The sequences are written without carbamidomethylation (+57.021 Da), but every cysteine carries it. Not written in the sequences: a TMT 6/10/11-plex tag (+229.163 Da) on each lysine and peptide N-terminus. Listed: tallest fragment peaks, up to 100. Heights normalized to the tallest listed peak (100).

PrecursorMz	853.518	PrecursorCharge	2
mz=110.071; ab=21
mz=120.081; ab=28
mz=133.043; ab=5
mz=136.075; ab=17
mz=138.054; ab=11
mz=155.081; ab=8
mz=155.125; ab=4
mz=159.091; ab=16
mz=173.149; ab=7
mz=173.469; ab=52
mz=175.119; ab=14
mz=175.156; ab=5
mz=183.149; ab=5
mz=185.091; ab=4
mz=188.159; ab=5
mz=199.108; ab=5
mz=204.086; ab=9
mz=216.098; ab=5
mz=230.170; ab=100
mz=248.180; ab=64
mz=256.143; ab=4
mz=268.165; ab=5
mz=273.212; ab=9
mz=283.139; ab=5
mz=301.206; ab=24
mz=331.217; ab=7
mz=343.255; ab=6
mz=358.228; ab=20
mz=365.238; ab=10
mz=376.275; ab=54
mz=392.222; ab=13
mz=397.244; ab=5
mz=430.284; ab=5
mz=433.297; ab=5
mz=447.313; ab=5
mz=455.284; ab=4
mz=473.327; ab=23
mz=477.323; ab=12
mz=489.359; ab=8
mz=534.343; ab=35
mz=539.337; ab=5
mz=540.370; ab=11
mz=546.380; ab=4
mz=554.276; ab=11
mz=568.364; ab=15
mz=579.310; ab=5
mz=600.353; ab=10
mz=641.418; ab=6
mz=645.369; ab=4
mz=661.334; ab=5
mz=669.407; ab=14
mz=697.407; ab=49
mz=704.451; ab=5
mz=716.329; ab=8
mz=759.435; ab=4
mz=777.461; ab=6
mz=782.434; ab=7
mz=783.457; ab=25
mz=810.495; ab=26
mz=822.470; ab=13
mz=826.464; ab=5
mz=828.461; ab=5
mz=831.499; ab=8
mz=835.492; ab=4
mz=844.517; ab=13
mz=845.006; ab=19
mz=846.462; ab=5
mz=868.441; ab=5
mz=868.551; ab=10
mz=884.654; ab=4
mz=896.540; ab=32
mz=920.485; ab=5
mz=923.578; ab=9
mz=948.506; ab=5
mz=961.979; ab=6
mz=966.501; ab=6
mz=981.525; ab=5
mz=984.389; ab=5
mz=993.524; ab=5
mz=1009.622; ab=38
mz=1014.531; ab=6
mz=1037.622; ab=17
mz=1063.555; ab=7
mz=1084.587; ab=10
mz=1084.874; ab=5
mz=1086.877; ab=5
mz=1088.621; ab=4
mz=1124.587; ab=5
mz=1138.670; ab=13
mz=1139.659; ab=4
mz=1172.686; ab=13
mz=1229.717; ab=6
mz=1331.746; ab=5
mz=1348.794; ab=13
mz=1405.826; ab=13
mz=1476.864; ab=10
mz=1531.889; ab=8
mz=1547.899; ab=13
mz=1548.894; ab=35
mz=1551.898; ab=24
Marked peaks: {"y1": 376.275, "y2": 477.323, "y3": 534.343, "y4": 697.407, "y5": 810.495, "y6": 923.578, "y7": 1037.622, "y8": 1138.670, "y10": 1348.794, "y11": 1405.826, "b1": 301.206, "b2": 358.228, "b3": 455.284, "b4": 568.364, "b5": 669.407, "b6": 783.457, "b7": 896.540, "b8": 1009.622, "b9": 1172.686, "b10": 1229.717, "a1": 273.212, "a4": 540.370, "a5": 641.418, "p-H2O++": 844.517, "p-NH3++": 845.006, "int(GPL)": 268.165, "imm(Y)": 136.075, "intact tag": 230.170}
Possible peptides:
1. AGPLTNLIYGTK (prob. 0.99)
Chemical formula: C73[13C]8H134N16[15N]2O21
Explained intensity: 48%
Backbone bonds with an ion: 11 of 11
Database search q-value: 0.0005
From protein: NIPSNAP domain-containing protein (CTHT_0010700, G0S0N9)
Residues: 109-120

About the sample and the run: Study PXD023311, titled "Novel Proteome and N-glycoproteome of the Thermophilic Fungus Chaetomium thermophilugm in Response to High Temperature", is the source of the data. The biological material was derived from Thermochaetoides thermophila. Experimental condition: strain: CGMCC 3.17990; material: mycelium; medium: CCM medium; time: 3 days growth; temperature: 30, 50 and 55 °C mixed in one TMT set; fraction: 16. The proteins were cleaved with trypsin. Setup: Q Exactive Plus, HCD.